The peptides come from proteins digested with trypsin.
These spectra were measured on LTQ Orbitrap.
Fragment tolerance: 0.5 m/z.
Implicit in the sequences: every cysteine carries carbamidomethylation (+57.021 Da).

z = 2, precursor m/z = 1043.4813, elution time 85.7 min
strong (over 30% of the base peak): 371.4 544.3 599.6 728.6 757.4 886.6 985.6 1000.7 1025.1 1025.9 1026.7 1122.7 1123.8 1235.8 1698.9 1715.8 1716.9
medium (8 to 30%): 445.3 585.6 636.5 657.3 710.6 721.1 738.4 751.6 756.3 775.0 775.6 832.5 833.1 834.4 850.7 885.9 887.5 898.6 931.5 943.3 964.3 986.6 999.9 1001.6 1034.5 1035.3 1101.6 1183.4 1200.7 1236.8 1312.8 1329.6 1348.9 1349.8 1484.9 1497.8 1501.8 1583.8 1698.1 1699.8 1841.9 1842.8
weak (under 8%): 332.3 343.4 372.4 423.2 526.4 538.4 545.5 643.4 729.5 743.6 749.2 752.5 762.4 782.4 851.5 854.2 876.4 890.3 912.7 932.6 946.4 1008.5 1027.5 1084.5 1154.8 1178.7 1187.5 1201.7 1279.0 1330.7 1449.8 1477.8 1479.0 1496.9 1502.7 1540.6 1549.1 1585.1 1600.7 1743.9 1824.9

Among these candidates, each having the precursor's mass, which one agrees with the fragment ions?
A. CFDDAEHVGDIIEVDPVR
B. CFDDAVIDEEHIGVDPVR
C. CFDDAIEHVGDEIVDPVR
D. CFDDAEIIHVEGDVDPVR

D, namely CFDDAEIIHVEGDVDPVR. The matched b and y ions number 15 for A, 13 for B, 17 for C and 25 for D.

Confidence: 99%
Peak labels: 1122.7 = y10 | 371.4 = y3 | 1235.8 = y11 | 985.6 = y9 | 1715.8 = b15 | 886.6 = y8 | 757.4 = y7 | 1716.9 = b15 M+1 | 1123.8 = y10 M+1 | 585.6 = y5 | 1200.7 = b10 | 775.0 = y14^2 | 1501.8 = b13 | 832.5 = y15^2 | 1329.6 = b11 | 1348.9 = y12 | 1236.8 = y11 M+1 | 986.6 = y9 M+1 | 1101.6 = b9 | 887.5 = y8 M+1 | 751.6 = b13^2 | 1034.5 = p-H2O^2 | 1349.8 = y12 M+1 | 738.4 = b6 | 1201.7 = b10 M+1 | 1600.7 = b14 | 890.3 = y16^2 | 1549.1 = y14 | 538.4 = b4 | 423.2 = b3 | 1502.7 = b13 M+1 | 1477.8 = y13 | 1330.7 = b11 M+1 | 372.4 = y3 M+1 | 1479.0 = y13 M+1